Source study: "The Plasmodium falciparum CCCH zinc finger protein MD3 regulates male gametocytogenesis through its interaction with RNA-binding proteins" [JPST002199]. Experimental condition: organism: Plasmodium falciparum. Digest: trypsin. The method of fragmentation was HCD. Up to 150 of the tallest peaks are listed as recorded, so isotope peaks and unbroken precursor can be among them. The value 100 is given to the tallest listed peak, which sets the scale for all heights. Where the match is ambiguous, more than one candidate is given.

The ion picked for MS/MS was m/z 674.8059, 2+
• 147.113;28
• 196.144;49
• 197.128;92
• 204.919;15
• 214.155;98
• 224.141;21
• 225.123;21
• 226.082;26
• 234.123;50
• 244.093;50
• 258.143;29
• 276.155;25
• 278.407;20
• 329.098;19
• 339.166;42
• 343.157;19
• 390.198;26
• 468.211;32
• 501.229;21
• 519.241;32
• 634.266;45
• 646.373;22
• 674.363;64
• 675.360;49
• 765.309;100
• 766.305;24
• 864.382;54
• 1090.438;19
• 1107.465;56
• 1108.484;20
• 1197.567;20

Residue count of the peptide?
Length: 11 residues.

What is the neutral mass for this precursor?
1347.597 Da = 2 × (m/z − 1.00728).

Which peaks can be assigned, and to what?
147.113 -> y1; 276.155 -> y2; 390.198 -> y3; 519.241 -> y4; 634.266 -> y5; 765.309 -> y6; 864.382 -> y7; 1107.465 -> y9; 258.143 -> y2-H2O; 501.229 -> y4-H2O; 1090.438 -> y9-NH3; 224.141 -> b2-H2O; 225.123 -> b2-NH3; 339.166 -> b3-NH3; 468.211 -> b4-NH3; 214.155 -> a2; 226.082 -> NE-H2O internal; 244.093 -> NE internal

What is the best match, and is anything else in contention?
QINEVMDENEK
Match probability: 0.99